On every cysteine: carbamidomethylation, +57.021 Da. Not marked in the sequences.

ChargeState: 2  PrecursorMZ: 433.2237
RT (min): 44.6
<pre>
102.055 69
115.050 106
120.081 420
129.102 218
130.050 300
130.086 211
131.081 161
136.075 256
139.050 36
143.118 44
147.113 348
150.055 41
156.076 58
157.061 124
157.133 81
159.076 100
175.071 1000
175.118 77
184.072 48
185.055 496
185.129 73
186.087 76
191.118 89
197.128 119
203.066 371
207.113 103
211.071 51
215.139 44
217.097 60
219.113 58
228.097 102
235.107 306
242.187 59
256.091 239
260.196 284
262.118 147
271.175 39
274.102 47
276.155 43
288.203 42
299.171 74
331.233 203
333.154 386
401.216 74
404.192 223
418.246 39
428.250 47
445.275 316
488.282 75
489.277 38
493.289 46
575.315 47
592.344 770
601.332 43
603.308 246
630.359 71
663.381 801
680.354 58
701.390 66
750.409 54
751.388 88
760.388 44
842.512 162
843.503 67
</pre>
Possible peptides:
  DSAFNALK	0.99
Mods: none
Theoretical neutral mass: 864.4341 Da
Mass error: -1.5 ppm
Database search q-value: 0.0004
Stretches of unproven order: none
Peak assignments: {"y(1)": 147.11, "y(2)": 260.20, "y(3)": 331.23, "y(4)": 445.28, "y(5)": 592.34, "y(6)": 663.38, "y(7)": 750.41, "b(2)": 203.07, "b(3)": 274.10, "y(1)-H2O": 129.10, "y(1)-NH3": 130.09, "y(2)-H2O": 242.19, "y(4)-NH3": 428.25, "y(5)-NH3": 575.32, "b(2)-H2O": 185.06, "b(3)-H2O": 256.09, "a(2)": 175.07, "internal SA-CO": 131.08, "internal AL-CO": 157.13, "internal SA": 159.08, "internal AL": 185.13, "internal NA": 186.09, "internal AF-CO": 191.12, "internal AF": 219.11, "internal FN": 262.12, "internal NAL": 299.17, "internal AFN": 333.15, "internal AFNA": 404.19, "immonium F": 120.08}

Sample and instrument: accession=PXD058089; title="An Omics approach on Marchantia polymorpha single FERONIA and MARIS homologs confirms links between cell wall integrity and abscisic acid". The sample was prepared from Marchantia polymorpha. The sample: run type: fraction series; material: thallus with rhizoids; pooled conditions: Tak-1, Tak-2, Mpfer-1, Mpmri-1; extract: strong cation exchange fractionation; fraction: SCX fraction 5. The proteins underwent trypsin digestion. Instrument: Q Exactive Plus (fragmentation by HCD).